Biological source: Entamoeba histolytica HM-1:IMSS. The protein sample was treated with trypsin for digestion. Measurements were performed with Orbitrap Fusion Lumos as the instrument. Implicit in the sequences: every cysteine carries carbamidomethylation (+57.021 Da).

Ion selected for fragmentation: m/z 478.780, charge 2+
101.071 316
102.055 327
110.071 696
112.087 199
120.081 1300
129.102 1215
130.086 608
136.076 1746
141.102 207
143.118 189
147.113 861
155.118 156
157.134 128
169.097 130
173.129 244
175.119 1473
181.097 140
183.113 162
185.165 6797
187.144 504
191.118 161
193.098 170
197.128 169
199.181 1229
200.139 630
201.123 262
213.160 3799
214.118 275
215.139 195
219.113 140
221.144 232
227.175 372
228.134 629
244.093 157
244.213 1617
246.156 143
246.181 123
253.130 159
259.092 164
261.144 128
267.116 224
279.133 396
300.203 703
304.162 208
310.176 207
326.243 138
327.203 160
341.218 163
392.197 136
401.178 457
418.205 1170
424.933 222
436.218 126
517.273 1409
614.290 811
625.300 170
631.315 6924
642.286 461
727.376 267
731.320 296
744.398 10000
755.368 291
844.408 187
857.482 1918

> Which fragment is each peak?
y1 175.119
y2 304.162
y3 418.205
y4 517.273
y5 631.315
y6 744.398
y7 857.482
b2 213.160
b3 326.243
y3-NH3 401.178
y5-NH3 614.290
y6-NH3 727.376
a2 185.165
int(LI-CO) 199.181
int(IN-CO) 200.139
int(NV) 214.118
int(LI) 227.175
int(IN) 228.134
int(NE) 244.093
int(INV) 327.203
int(LIN) 341.218
imm E 102.055
imm R-NH3 112.087

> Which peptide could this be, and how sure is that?
VLINVNER
Confidence: 0.99

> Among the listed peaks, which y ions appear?
y1, y2, y3, y4, y5, y6 and y7.

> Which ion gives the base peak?
Peak m/z 744.398 -> y6: the last 6 residues (INVNER), charge 1+.

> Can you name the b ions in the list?
b2 and b3.

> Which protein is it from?
Uncharacterized protein (EHI_035430, C4LXX4), residues 215 to 222.